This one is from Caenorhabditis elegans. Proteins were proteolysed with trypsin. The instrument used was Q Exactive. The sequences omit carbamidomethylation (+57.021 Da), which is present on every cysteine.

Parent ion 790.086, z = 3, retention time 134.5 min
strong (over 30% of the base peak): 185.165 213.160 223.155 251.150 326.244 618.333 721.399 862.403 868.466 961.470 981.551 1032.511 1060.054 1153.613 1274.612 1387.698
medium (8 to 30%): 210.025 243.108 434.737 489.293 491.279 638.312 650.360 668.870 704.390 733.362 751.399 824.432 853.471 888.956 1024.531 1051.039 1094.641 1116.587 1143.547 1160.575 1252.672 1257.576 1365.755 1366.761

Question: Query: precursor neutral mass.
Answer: 2367.236 Da = 3 × (m/z − 1.00728).

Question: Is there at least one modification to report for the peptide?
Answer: Negative.

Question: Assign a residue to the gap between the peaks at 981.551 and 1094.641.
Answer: The separation is 113.090, consistent with leucine or isoleucine (L/I) at residue mass 113.084.

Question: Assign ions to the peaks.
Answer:
- y3 +WRK, 489.293
- y4 +E, 618.333
- y5 +D, 733.362
- y6 +E, 862.403
- y7 +V, 961.470
- y8 +A, 1032.511
- y9 +Q, 1160.575
- y10 +N, 1274.612
- y11 +L, 1387.698
- y13++ +FL, 824.432
- b2 +HI, 251.150
- b7, 650.360
- b8 +A, 721.399
- b9 +F, 868.466
- b9++, 434.737
- b10 +L, 981.551
- b10++, 491.279
- b11 +L, 1094.641
- b13++ +NQ, 668.870
- b14++ +A, 704.390
- y9-NH3, 1143.547
- y10-NH3, 1257.576
- y19-NH3++, 1051.039
- a2, 223.155
- int. NQ, 243.108

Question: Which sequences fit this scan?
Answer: HIATGLGAFLLNQAVEDEWRK (prob. 0.99)